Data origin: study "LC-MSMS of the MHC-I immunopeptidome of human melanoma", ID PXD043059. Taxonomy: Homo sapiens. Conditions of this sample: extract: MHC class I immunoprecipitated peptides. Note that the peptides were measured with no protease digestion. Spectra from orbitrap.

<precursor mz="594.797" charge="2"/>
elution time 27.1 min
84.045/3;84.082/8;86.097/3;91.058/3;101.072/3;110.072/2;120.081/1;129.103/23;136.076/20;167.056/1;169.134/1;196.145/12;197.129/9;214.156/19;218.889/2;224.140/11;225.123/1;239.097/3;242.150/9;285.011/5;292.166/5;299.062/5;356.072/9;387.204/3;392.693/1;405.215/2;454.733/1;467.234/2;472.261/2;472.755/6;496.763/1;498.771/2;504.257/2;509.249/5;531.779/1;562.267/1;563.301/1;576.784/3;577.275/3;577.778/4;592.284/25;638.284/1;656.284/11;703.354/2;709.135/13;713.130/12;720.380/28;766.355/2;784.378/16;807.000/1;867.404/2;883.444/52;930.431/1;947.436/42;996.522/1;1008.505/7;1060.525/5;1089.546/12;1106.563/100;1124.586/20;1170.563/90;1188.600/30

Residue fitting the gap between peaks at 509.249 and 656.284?
Gap: 147.035 | Match: methionine (M) with oxidation | Residue mass: 147.035

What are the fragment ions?
509.249 y4, 656.284 y5, 784.378 y6, 392.693 y6^2, 947.436 y7, 1060.525 y8, 242.150 b2, 405.215 b3, 504.257 b8^2, 592.284 y5-64, 720.380 y6-64, 883.444 y7-64, 996.522 y8-64, 224.140 b2-18, 225.123 b2-17, 387.204 b3-18, 467.234 b7-17^2, 101.072 a1, 214.156 a2, 84.045 imm. Q-17, 84.082 imm. K-17, 86.097 imm. L/I, 136.076 imm. Y

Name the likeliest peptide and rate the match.
QLYKM(+15.99)RNGY
Est. probability: 0.99
Competing matches: none

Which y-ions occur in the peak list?
y4, y5, y6, y7 and y8.